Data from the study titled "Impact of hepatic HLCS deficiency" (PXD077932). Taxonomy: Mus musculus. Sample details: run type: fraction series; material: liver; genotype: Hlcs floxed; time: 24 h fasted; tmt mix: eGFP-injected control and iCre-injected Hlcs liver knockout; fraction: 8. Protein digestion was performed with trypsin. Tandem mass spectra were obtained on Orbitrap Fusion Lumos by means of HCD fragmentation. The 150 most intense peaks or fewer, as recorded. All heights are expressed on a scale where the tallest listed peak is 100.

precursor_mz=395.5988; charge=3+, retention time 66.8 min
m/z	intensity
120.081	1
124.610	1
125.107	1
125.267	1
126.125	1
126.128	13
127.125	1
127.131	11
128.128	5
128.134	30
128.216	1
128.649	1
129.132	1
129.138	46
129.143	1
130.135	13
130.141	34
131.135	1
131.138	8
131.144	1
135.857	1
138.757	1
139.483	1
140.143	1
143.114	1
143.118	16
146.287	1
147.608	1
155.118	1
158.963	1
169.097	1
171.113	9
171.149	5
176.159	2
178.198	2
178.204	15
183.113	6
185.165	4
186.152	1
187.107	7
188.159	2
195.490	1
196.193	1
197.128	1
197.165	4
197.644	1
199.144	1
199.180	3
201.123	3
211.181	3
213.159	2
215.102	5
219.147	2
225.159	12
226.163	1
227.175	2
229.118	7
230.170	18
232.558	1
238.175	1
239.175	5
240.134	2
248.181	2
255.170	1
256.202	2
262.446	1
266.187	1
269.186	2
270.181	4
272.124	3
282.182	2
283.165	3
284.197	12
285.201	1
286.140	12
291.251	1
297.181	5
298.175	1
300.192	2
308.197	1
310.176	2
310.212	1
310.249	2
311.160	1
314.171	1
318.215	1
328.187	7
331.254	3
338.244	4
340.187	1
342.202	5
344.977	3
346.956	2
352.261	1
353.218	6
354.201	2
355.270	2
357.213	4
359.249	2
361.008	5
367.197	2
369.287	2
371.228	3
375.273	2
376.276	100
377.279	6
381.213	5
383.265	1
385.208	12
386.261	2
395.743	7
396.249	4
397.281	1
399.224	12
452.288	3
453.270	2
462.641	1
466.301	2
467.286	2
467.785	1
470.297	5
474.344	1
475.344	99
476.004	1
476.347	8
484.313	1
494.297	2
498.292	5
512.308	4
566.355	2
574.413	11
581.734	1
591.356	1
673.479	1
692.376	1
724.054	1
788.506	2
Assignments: 126.125: reporter | 126.128: reporter | 127.125: reporter | 127.131: reporter | 128.128: reporter | 128.134: reporter | 129.132: reporter | 129.138: reporter | 129.143: reporter | 130.135: reporter | 130.141: reporter | 131.135: reporter | 131.138: reporter | 131.144: reporter | 143.118: a2 | 171.113: b2 | 171.149: internal VV-CO | 187.107: internal DV-CO | 199.144: internal VV | 199.180: internal IL-CO | 201.123: internal LD-CO | 215.102: internal DV | 227.175: internal IL | 229.118: internal LD | 230.170: cleaved tag | 238.175: y2++ | 256.202: a3 | 266.187: b3-H2O | 284.197: b3 | 285.201: b3 13C | 314.171: internal DVV | 328.187: internal LDV | 342.202: internal ILD | 359.249: y1-NH3 | 369.287: a4 | 376.276: y1 | 377.279: y1 13C | 397.281: b4 | 399.224: internal GILD | 475.344: y2 | 476.347: y2 13C | 484.313: a5 | 494.297: b5-H2O | 512.308: b5 | 574.413: y3 | 673.479: y4 | 788.506: y5
Candidate sequences:
  LGILDVVVK[TMT6plex], 99%
Mods: a TMT 6/10/11-plex tag on K9 | Theoretical neutral mass: 1183.7743 Da | Error: +0.2 ppm | Share of listed intensity explained: 70% | Source protein: Peroxisomal bifunctional enzyme (Ehhadh, Q9DBM2) | Protein positions: 164-172 | Protein's organism: Mus musculus | Measured neutral mass: 1183.775 Da | Stretches of unproven order: L1-G2